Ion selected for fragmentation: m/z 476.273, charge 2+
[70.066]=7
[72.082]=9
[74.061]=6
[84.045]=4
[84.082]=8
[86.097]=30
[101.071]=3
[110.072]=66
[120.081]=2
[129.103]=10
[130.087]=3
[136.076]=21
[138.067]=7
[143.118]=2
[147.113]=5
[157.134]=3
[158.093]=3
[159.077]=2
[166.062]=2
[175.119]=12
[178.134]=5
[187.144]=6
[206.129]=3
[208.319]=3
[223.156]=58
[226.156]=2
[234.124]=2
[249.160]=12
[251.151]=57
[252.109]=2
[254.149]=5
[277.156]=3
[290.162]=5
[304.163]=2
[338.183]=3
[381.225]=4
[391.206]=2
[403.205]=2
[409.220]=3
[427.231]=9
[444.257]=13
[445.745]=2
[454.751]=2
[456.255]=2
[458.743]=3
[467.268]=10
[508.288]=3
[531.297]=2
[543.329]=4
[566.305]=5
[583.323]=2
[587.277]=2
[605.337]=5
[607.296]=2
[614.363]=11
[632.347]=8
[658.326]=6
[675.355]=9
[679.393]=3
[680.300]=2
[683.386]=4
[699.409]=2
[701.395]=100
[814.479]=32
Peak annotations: 175.119: y_1 +R | 444.257: y_4 +PAT | 543.329: y_5 +V | 614.363: y_6 +A | 701.395: y_7 +S | 814.479: y_8 +L | 251.151: b_2 +HL | 338.183: b_3 +S | 409.220: b_4 +A | 508.288: b_5 +V | 605.337: b_6 +P | 158.093: y_1-17 | 427.231: y_4-17 | 683.386: y_7-18 | 391.206: b_4-18 | 223.156: a_2 | 381.225: a_4 | 467.268: p-18^2+ | 159.077: int SA | 70.066: immonium P | 72.082: immonium V | 74.061: immonium T | 86.097: immonium L/I | 110.072: immonium H
Peptide candidates:
1. HLSAVPATR (high)
PTMs: none
Chemical formula: C41H70N14O12
Explained intensity: 73%
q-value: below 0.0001
Precursor neutral mass: 950.531 Da
Order not fixed by the main ion series: A7-T8

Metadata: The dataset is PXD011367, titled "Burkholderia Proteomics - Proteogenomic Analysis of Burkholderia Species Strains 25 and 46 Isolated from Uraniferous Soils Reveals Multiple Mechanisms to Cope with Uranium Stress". The specimen is from Burkholderia sp. H5.7(2011). The sample: strain: SRS-46; genome: SAMN08567954; material: cells; treatment: untreated (no uranium); dose: 0 µM uranium; time: 1 day; medium: 4 M medium with 0.04% yeast extract. Digest: trypsin. The data come from Q Exactive.